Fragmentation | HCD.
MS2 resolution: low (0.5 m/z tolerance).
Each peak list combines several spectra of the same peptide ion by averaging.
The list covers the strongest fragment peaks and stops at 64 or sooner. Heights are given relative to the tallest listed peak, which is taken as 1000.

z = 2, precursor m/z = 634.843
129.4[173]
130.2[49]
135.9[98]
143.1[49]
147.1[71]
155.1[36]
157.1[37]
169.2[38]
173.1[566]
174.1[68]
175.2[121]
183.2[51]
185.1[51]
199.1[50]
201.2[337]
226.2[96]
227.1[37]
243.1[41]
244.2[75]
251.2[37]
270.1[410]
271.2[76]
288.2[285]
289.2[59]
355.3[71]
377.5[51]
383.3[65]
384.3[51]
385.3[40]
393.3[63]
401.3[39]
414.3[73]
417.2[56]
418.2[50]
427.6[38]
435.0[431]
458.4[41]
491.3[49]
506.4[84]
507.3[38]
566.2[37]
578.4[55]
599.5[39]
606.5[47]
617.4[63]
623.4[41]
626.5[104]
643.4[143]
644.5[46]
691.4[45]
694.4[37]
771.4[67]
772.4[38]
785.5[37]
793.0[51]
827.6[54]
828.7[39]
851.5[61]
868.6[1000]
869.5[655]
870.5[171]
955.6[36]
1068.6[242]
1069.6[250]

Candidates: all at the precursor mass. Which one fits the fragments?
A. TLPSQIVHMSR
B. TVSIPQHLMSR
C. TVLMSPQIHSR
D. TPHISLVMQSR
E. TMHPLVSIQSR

B, namely TVSIPQHLMSR. b and y ion matches: 3 for A, 13 for B, 5 for C, 2 for D and 3 for E.

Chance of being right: 99%
Fragment annotation: [(175.2, "y1"), (393.3, "y3"), (506.4, "y4"), (643.4, "y5"), (771.4, "y6"), (868.6, "y7"), (435.0, "y7++"), (1068.6, "y9"), (201.2, "b2"), (288.2, "b3"), (401.3, "b4"), (157.1, "y1-H2O"), (244.2, "y2-H2O"), (851.5, "y7-NH3"), (183.2, "b2-H2O"), (270.1, "b3-H2O"), (383.3, "b4-H2O"), (173.1, "a2"), (507.3, "y4 isotope"), (644.5, "y5 isotope"), (772.4, "y6 isotope"), (869.5, "y7 isotope")]